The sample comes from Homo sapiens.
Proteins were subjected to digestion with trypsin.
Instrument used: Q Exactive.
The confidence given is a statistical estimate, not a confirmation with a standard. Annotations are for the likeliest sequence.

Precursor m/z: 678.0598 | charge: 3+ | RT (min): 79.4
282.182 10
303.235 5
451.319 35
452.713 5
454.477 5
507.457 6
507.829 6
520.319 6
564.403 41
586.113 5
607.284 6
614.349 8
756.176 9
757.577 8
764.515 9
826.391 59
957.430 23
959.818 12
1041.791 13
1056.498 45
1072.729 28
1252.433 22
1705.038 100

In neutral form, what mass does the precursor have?
Take the m/z, subtract 1.00728, multiply what remains by 3, and you get 2031.158 Da.

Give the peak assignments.
451.319	y1 +K(+304.21)
564.403	y2 +L
764.515	y4 +SL
826.391	b4
957.430	b5 +M
1056.498	b6 +V

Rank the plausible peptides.
- (+304.21)-YDENMVLVSLLK(+304.21)	very strong

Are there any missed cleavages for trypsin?
Count: 0.

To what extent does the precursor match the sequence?
By calculation the m/z is 678.0597, which means an error of +0.2 ppm.

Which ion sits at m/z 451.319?
The peak at m/z 451.319 is y1: the last residue (K), charge 1+.

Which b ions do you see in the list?
b4, b5 and b6.